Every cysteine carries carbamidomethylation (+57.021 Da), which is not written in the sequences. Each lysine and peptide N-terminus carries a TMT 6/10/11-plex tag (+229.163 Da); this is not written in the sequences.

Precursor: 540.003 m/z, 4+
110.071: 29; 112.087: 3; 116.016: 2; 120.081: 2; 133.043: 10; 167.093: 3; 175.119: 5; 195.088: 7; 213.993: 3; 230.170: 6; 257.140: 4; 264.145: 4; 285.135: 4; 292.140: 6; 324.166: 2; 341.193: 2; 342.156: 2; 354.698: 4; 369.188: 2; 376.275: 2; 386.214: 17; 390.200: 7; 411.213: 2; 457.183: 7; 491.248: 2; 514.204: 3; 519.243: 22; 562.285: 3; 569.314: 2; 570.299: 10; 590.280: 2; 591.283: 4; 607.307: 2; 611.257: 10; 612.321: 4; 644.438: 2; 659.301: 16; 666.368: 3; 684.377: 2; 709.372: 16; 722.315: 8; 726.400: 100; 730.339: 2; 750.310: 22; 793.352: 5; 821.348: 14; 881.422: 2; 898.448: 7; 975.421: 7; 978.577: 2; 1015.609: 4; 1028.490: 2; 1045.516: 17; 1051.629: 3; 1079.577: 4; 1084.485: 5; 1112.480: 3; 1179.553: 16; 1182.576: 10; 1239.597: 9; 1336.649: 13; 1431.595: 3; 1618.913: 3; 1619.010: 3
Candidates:
1) CEACAPGHFGDPSRPGGR [99%]
Mods: only the fixed ones
Matched intensity: 81%
Cleavages seen: 12 of 17
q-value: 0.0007
Source protein: Laminin subunit beta-2 (LAMB2, P55268)
Measured neutral mass: 2155.983 Da
Order taken from the database: G10-D11, P12-R14, P15-G17
Identified fragments: 110.071 -> immonium H, 112.087 -> immonium R-NH3, 120.081 -> immonium F, 133.043 -> immonium C(cam), 167.093 -> int. GH-CO, 175.119 -> y1, 195.088 -> int. GH, 230.170 -> intact tag, 257.140 -> int. HF-CO, 285.135 -> int. HF, 292.140 -> int. PGH, 341.193 -> int. PSR, 342.156 -> int. GHF, 354.698 -> y7-H2O 2+, 369.188 -> y4-NH3, 386.214 -> y4, 390.200 -> b1, 457.183 -> int. HFGD, 491.248 -> a2, 519.243 -> b2, 562.285 -> a3, 590.280 -> b3, 611.257 -> int. PGHFGD, 612.321 -> y6-NH3, 709.372 -> y7-NH3, 722.315 -> a4, 726.400 -> y7, 750.310 -> b4, 793.352 -> a5, 821.348 -> b5, 881.422 -> y9-NH3, 898.448 -> y9, 975.421 -> b7, 1028.490 -> y10-NH3, 1045.516 -> y10, 1084.485 -> a8, 1112.480 -> b8, 1182.576 -> y11, 1239.597 -> y12, 1336.649 -> y13, 1431.595 -> b11

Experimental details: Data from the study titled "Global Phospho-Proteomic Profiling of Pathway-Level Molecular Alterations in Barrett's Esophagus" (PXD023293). organism=Homo sapiens. Recorded for this sample: material: esophageal biopsy; multiplexed: Barrett's esophagus, paired adjacent normal and non-Barrett's control biopsies. Cleaved with trypsin. The measurements were made on Q Exactive HF-X. Fragment peaks have been charge-reduced to 1+ wherever their charge could be determined.